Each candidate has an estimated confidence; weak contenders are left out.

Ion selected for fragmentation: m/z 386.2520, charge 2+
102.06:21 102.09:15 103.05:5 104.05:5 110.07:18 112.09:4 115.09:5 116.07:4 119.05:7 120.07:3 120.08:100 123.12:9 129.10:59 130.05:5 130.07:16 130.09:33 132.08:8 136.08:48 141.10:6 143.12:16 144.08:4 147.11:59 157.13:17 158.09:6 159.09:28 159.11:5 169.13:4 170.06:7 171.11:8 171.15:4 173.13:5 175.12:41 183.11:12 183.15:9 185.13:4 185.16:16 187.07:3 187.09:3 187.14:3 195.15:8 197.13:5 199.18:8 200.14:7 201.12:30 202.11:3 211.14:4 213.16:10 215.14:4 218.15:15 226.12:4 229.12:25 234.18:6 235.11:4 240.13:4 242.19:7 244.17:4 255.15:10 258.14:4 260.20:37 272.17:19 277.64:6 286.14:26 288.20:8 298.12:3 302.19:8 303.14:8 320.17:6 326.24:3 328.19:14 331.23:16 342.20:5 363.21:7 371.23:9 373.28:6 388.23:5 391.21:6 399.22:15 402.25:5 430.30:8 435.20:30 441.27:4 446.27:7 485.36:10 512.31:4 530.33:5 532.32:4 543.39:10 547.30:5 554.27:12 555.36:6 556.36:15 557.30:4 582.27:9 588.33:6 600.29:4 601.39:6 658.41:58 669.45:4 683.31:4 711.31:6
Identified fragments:
147.11 y1 +K
260.20 y2 +L
373.28 y3 +L
601.39 y5 +VE
658.41 y6 +G
171.11 b2 +LG
399.22 b4 +VE
512.31 b5 +L
129.10 y1-H2O
130.09 y1-NH3
143.12 a2
242.19 a3
371.23 a4
286.14 int(GVE)
342.20 int(VEL)
102.06 imm E
Putative peptide: LGVELLK
Match probability: 95%
Other possibilities: nothing close
Error: -1.0 ppm
Matched intensity: 30%
Protein: Serine/threonine-protein kinase TOR (A0A6C0SLH3)
Observed mass: 770.489 Da
Order taken from the database: V3-E4

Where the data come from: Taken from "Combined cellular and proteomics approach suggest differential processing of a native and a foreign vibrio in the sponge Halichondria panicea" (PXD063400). The sample derives from Halichondria panicea. The sample: material: dissociated sponge cells. Proteins were proteolysed with trypsin. Peptides were fragmented with HCD and the spectra were recorded on Q Exactive Plus.